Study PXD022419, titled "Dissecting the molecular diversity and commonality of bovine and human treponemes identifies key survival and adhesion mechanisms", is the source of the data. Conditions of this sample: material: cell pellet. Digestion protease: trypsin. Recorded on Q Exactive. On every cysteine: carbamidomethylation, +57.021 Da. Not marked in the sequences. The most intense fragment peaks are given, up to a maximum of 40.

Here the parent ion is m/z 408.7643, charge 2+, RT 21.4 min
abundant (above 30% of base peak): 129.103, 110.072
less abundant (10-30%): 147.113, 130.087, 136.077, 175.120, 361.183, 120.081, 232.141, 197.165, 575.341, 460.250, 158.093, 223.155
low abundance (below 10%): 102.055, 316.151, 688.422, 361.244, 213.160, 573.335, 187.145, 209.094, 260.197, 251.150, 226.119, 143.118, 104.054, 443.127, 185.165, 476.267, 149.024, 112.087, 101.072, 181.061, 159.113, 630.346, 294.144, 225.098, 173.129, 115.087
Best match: KIVDTIK
Reliability: almost certain, 98%
Close rivals: -
PTMs: none
Elemental formula: C37H69N9O11
Theoretical neutral mass: 815.5117 Da
Precursor mass error: +2.9 ppm
Precursor neutral mass: 815.514 Da
Assignments:
m/z 129.10: y1-H2O
m/z 130.09: y1-NH3
m/z 147.11: y1
m/z 260.20: y2
m/z 361.24: y3
m/z 476.27: y4
m/z 575.34: y5
m/z 688.42: y6